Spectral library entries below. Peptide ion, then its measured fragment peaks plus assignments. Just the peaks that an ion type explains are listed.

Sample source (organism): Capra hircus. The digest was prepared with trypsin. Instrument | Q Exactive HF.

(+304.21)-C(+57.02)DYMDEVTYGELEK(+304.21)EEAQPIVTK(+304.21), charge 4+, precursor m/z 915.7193
101.071 12 immonium Q
102.055 22 immonium E
104.053 15 immonium M
136.076 100 immonium Y
183.113 9 int VT-H2O
183.150 64 int PI-CO
201.125 7 int VT
211.145 41 int PI
237.124 17 int TY-CO
243.133 7 int EL
245.077 17 int DE
265.118 8 int TY
310.213 11 int PIV
350.135 9 int YGE
431.288 13 y5^2+
451.315 47 y1
465.241 21 b1
552.363 72 y2
562.349 9 int EK(+304.21)
580.268 54 b2
651.431 68 y3
691.388 10 int EK(+304.21)E
715.334 9 a3
743.329 45 b3
764.512 14 y4
861.570 75 y5
874.372 38 b4
989.399 66 b5
1118.440 87 b6
1217.514 28 b7
1300.548 33 b8-H2O
1318.563 17 b8
Confidence in the match: 0.99

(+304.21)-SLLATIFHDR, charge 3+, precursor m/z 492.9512
110.072 45 immonium H
175.119 46 y1
285.135 29 int FH
392.241 85 b1
427.207 40 y3
477.332 40 a2
487.311 34 b2-H2O
505.325 100 b2
574.273 46 y4
618.408 31 b3
687.355 31 y5
689.451 25 b4
788.400 30 y6
859.443 32 y7
Confidence in the match: 0.99

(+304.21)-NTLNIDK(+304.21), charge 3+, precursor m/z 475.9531
200.140 24 int LN-CO
228.134 8 int LN
305.209 33 cleaved tag
391.257 6 a1
419.251 100 b1
451.314 70 y1
492.306 28 a2
502.289 61 b2-H2O
520.299 99 b2
566.341 52 y2
605.392 8 a3
615.376 5 b3-H2O
633.387 21 b3
679.426 8 y3
747.426 33 b4
793.465 11 y4
Confidence in the match: 0.99

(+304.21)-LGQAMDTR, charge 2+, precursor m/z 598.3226
101.071 2 immonium Q
104.053 3 immonium M
112.087 5 immonium R-NH3
157.110 2 y1-H2O
158.092 7 y1-NH3
175.119 22 y1
186.088 3 int GQ
200.102 2 int QA
258.156 3 y2-H2O
259.141 10 y2-NH3
276.167 100 y2
390.300 4 a1
391.195 3 y3
418.293 15 b1
475.314 7 b2
505.210 3 y4-NH3
575.383 4 a3
593.273 5 y5
603.371 9 b3
674.411 6 b4
721.334 3 y6
761.330 2 y7-NH3
778.350 17 y7
920.483 8 b6
Confidence in the match: 0.99

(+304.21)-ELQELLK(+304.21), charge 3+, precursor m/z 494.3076
101.071 24 immonium Q
102.055 23 immonium E
240.097 3 int QE-H2O
242.150 7 int LQ
258.108 6 int QE
305.208 10 cleaved tag
371.191 3 int LQE
406.254 7 a1
434.251 100 b1
451.314 61 y1
519.343 10 a2
529.324 3 b2-H2O
547.334 44 b2
564.399 32 y2
647.402 4 a3
675.393 37 b3
677.483 6 y3
776.445 10 a4
787.409 4 b4-NH3
804.435 39 b4
Confidence in the match: 0.95

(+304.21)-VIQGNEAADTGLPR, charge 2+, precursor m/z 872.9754
112.087 5 immonium R-NH3
158.093 3 y1-NH3
175.119 9 y1
255.145 38 y2-NH3
272.172 24 y2
368.230 3 y3-NH3
376.282 19 a1
385.256 4 y3
404.277 93 b1
442.278 8 y4
489.365 5 a2
517.361 20 b2
543.325 100 y5
641.326 3 y6-NH3
645.418 10 b3
658.353 6 y6
729.391 5 y7
800.426 19 y8
816.483 4 b5
929.466 7 y9
945.525 6 b6
1016.564 4 b7
1026.484 4 y10-NH3
1043.504 6 y10
1087.599 2 b8
1100.533 29 y11
1202.625 5 b9
1210.580 7 y12-H2O
1211.566 15 y12-NH3
1228.595 22 y12
1341.676 51 y13
Confidence in the match: 0.99